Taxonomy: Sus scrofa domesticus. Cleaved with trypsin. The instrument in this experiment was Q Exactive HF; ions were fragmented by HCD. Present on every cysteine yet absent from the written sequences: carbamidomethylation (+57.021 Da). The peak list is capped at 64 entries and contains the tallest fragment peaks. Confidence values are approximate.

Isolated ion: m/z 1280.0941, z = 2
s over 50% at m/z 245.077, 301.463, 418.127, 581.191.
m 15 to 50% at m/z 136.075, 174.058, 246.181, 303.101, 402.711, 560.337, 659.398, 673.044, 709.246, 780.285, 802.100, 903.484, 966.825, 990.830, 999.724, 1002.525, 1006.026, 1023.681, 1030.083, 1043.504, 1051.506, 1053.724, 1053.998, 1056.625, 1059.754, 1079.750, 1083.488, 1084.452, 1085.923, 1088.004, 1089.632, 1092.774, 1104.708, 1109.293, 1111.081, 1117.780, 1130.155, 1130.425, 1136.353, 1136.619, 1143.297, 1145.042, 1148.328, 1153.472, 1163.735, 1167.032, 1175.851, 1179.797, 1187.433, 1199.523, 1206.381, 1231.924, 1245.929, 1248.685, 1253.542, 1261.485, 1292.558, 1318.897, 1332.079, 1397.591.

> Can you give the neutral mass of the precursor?
The expression (m/z − 1.00728) × 2 evaluates to 2558.174 Da.

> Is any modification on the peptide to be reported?
Yes, the following: acetylation on the N-terminus.

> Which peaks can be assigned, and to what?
{"246.181": "y2", "560.337": "y5", "903.484": "y8", "1248.685": "y11", "174.058": "b1", "303.101": "b2", "418.127": "b3", "581.191": "b4", "709.246": "b5", "780.285": "b6", "136.075": "Y immonium"}

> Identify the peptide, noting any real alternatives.
* [Acetyl]-MEDYQATEETAFVVDEVSNIVK, high

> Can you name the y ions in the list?
y2, y5, y8 and y11.

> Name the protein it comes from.
Dynein light chain Tctex-type 1 (DYNLT1, A0A8D1DGZ3), residues 1 to 22.

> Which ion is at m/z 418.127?
Peak m/z 418.127 -> b3: the first 3 residues (MED), charge 1+.

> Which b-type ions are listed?
b1, b2, b3, b4, b5 and b6.